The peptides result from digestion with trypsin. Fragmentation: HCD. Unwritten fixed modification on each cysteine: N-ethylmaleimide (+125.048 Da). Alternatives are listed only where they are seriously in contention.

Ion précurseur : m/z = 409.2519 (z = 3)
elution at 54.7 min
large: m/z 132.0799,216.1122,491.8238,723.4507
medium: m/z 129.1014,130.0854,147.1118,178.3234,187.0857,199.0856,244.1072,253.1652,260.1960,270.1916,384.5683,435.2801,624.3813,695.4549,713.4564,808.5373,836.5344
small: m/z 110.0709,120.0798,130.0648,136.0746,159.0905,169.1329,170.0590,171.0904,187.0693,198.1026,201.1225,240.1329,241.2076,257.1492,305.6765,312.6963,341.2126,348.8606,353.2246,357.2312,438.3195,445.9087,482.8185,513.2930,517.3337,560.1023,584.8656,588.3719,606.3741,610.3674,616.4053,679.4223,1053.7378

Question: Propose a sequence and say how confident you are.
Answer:
1. GWLRPVGTVIK, probability 0.99

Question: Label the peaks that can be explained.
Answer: y1 +K at 147.1118, y2 +I at 260.1960, y5 +GTV at 517.3337, y6 +V at 616.4053, y7 +P at 713.4564, y7++ at 357.2312, y8++ +R at 435.2801, y9++ +L at 491.8238, y10++ +W at 584.8656, b2 +GW at 244.1072, b4 +LR at 513.2930, b4++ at 257.1492, b5++ +P at 305.6765, y1-H2O at 129.1014, y1-NH3 at 130.0854, y7-H2O at 695.4549, y9-H2O++ at 482.8185, a2 at 216.1122, int. TV at 201.1225, int. LR at 270.1916, Imm-W at 159.0905

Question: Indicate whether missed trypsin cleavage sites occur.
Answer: There are none.

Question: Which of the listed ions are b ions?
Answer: b2, b4 and b5.

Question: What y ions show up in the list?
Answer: y1, y2, y5, y6, y7, y8, y9 and y10.

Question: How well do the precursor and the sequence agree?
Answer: Calculation gives m/z 409.2520, hence an error of -0.3 ppm.